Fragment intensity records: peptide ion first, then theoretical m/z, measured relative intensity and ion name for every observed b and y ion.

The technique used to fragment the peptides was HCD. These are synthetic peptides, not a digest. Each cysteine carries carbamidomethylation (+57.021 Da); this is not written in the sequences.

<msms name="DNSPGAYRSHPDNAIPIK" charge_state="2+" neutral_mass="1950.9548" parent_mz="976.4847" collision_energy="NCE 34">
<mass_to_charge>147.11 230.08 260.20 317.11 357.25 470.33 541.37 543.24 591.77 649.28 655.41 706.30 741.82 798.36 818.43 846.89 861.38 861.95 867.49 903.43 918.97 948.42 1085.48 1182.53 1297.56 1411.60 1482.64 1595.72</mass_to_charge>
<I>240 110 120 30 999 50 10 30 50 80 40 390 689 150 30 30 30 10 30 20 40 30 280 40 150 30 100 200</I>
<label>"y1" "b2" "y2" "b3" "y3" "y4" "y5" "b10^2+" "b11^2+" "b12^2+" "y6" "b13^2+" "b14^2+" "b15^2+" "y15^2+" "b16^2+" "b8" "y16^2+" "y8" "b17^2+" "y17^2+" "b9" "b10" "b11" "b12" "b13" "b14" "b15"</label>
</msms>

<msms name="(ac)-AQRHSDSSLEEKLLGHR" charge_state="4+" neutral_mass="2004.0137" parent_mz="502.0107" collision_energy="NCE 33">
<mass_to_charge>156.59 175.12 241.65 268.14 298.19 311.66 312.18 362.23 369.17 398.21 412.69 426.76 456.20 482.28 491.28 508.59 512.74 535.27 546.28 547.82 577.27 591.34 595.37 622.31 631.33 634.85 641.79 705.83 723.46 735.88 737.33 852.51 911.40 981.55 1024.48 1153.52 1282.57</mass_to_charge>
<I>20 330 60 150 60 60 50 80 100 140 150 100 280 999 40 90 100 120 60 50 350 40 579 30 110 90 250 80 90 40 100 60 70 40 40 50 40</I>
<label>"y2^2+" "y1" "y4^2+" "b4^2+" "y5^2+" "b5^2+" "y2" "y6^2+" "b6^2+" "b3" "b7^2+" "y7^2+" "b8^2+" "y4" "y8^2+" "b13^3+" "b9^2+" "b4" "b14^3+" "y9^2+" "b10^2+" "y10^2+" "y5" "b5" "y16^3+" "y11^2+" "b11^2+" "b12^2+" "y6" "y13^2+" "b6" "y7" "b8" "y8" "b9" "b10" "b11"</label>
</msms>

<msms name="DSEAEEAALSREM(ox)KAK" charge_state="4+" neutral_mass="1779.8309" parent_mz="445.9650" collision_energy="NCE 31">
<mass_to_charge>147.11 203.07 218.15 326.85 332.11 403.15 433.23 460.24 489.77 525.29 532.19 560.81 625.33 661.23 689.85 732.27 865.46</mass_to_charge>
<I>250 150 150 30 170 200 549 80 999 939 150 629 260 140 100 40 20</I>
<label>"y1" "b2" "y2" "y8^3+" "b3" "b4" "y7^2+" "y12^3+" "y8^2+" "y9^2+" "b5" "y10^2+" "y11^2+" "b6" "y12^2+" "b7" "y7"</label>
</msms>